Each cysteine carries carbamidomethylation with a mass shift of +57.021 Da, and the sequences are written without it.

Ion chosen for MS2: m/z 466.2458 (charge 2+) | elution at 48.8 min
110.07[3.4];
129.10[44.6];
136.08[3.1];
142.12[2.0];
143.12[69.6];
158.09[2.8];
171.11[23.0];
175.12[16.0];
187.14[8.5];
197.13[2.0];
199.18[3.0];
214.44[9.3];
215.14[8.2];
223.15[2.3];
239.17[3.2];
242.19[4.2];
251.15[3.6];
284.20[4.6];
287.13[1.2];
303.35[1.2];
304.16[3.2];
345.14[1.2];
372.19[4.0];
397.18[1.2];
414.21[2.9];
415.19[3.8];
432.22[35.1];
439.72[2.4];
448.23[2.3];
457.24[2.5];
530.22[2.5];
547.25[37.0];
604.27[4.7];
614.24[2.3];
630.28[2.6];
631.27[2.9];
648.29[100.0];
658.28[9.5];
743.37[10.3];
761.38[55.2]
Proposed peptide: GLLTDQER, 99%
PTMs: none
Chemical formula: C38H66N12O15
Matched intensity: 80%
Backbone bonds with an ion: 6 of 7
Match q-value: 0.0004
From protein: DNA-directed RNA polymerase subunit beta' (rpoC, B9L7J7)
Position in protein: 662-669
Precursor neutral mass: 930.477 Da
Annotated peaks:
110.07[3.4] unknown;
129.10[44.6] unknown;
136.08[3.1] unknown;
142.12[2.0] unknown;
143.12[69.6] a2;
158.09[2.8] y1-NH3;
171.11[23.0] b2;
175.12[16.0] y1;
187.14[8.5] internal LT-CO;
197.13[2.0] internal LT-H2O;
199.18[3.0] unknown;
214.44[9.3] unknown;
215.14[8.2] internal LT;
223.15[2.3] unknown;
239.17[3.2] unknown;
242.19[4.2] unknown;
251.15[3.6] unknown;
284.20[4.6] b3;
287.13[1.2] y2-NH3;
303.35[1.2] unknown;
304.16[3.2] y2;
345.14[1.2] internal TDQ;
372.19[4.0] y6-H2O++;
397.18[1.2] unknown;
414.21[2.9] y3-H2O;
415.19[3.8] y3-NH3;
432.22[35.1] y3;
439.72[2.4] unknown;
448.23[2.3] unknown;
457.24[2.5] precursor-H2O++;
530.22[2.5] y4-NH3;
547.25[37.0] y4;
604.27[4.7] unknown;
614.24[2.3] unknown;
630.28[2.6] y5-H2O;
631.27[2.9] y5-NH3;
648.29[100.0] y5;
658.28[9.5] unknown;
743.37[10.3] y6-H2O;
761.38[55.2] y6

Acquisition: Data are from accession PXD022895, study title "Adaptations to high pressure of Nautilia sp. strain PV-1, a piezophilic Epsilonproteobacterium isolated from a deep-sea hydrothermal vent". Organism of origin: Nautilia sp. PV-1. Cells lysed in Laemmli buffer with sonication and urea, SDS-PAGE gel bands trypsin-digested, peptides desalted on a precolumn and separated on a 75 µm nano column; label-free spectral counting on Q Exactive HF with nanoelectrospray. Sample conditions: strain: PV-1; material: cells; genome: NZ_CP026530. The digesting enzyme was trypsin. Instrument of acquisition: Q Exactive HF.